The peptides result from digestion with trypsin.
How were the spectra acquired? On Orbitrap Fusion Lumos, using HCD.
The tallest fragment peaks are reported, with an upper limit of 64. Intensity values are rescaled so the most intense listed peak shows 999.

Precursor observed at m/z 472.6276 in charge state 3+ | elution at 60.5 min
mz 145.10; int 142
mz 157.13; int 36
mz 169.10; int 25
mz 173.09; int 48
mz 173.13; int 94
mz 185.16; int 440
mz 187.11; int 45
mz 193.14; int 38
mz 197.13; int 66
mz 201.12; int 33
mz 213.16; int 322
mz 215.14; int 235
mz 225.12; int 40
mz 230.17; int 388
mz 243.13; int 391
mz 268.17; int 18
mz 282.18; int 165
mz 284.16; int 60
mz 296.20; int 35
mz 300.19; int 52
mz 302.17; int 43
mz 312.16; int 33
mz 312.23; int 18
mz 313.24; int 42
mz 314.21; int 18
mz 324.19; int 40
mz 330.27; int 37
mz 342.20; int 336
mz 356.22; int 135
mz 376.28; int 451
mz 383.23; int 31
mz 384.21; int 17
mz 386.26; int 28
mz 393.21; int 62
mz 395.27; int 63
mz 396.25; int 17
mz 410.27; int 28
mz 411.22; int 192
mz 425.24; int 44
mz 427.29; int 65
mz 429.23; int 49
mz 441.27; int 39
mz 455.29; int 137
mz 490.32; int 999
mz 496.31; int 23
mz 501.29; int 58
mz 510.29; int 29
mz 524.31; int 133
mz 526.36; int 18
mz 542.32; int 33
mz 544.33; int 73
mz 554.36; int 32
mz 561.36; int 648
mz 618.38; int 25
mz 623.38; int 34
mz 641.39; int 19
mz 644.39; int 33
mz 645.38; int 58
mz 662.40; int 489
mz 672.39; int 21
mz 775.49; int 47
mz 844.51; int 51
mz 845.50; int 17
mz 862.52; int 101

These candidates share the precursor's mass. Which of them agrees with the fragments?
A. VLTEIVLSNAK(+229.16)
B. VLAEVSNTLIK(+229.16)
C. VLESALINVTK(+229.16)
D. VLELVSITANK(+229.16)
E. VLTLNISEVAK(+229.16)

D

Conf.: confident, 99%
Fragment annotation: y1 (376.28), y2 (490.32), y3 (561.36), y4 (662.40), y5 (775.49), y6 (862.52), b2 (213.16), b3 (342.20), b4 (455.29), b5 (554.36), b6 (641.39), y3-NH3 (544.33), y4-H2O (644.39), y4-NH3 (645.38), y6-H2O (844.51), y6-NH3 (845.50), b3-H2O (324.19), b6-H2O (623.38), a2 (185.16), a3 (314.21), a4 (427.29), a5 (526.36), internal-TA-CO (145.10), internal-VS-H2O (169.10), internal-TA (173.09), internal-SI-CO (173.13), internal-VS (187.11), internal-IT-H2O (197.13), internal-SI (201.12), internal-IT (215.14), internal-LE-H2O (225.12), internal-LE (243.13), internal-LVS-H2O (282.18), internal-SIT-H2O (284.16), internal-LVS (300.19), internal-SIT (302.17), internal-LEL (356.22), internal-ELVS (429.23), whole tag (230.17)